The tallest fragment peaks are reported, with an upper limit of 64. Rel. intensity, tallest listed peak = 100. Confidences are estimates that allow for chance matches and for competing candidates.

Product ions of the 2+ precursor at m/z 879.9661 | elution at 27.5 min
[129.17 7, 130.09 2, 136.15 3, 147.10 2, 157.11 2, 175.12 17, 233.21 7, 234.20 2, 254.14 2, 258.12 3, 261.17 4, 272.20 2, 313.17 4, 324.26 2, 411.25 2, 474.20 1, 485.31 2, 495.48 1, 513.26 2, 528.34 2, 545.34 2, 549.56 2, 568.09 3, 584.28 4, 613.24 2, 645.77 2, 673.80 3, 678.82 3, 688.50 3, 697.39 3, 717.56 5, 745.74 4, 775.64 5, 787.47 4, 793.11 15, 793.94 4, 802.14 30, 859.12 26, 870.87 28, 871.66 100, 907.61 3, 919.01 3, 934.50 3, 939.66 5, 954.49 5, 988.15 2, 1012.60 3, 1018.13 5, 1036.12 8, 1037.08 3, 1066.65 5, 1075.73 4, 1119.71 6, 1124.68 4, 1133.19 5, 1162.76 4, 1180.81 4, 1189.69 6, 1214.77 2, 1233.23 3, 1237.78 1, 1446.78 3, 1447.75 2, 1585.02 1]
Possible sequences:
1. RRPSLLSEFQPGSER, probability 0.99
Molecular formula: C75H123N25O24; Theoretical neutral mass: 1757.9173 Da; Error: +0.2 ppm; Explained intensity: 29%; Bond coverage: 5 of 14; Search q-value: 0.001; Residues the ladder does not order: P3-E8, F9-Q10, P11-E14
Peak labels: 129.17 = a1+ | 157.11 = y1-H2O+ | 175.12 = y1+ | 313.17 = b2+ | 545.34 = y5+ | 793.11 = b14++ or y14-H2O++ | 802.14 = y14++ | 870.87 = prec-H2O++ | 939.66 = b8+ | 1214.77 = b10+ | 1446.78 = y13+ | 1447.75 = y13+ isotope

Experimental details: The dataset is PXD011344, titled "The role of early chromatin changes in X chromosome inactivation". The sample under study is from Mus musculus. Sample details: strain: TX1072 female embryonic stem cell line or derived clone; material: embryonic stem cell nuclear extract; extract: anti-FLAG immunoprecipitation, on-bead digest. The protease here was trypsin. The instrument in this experiment was Orbitrap Fusion; ions were fragmented by HCD. Fragment tolerance: 0.5 m/z.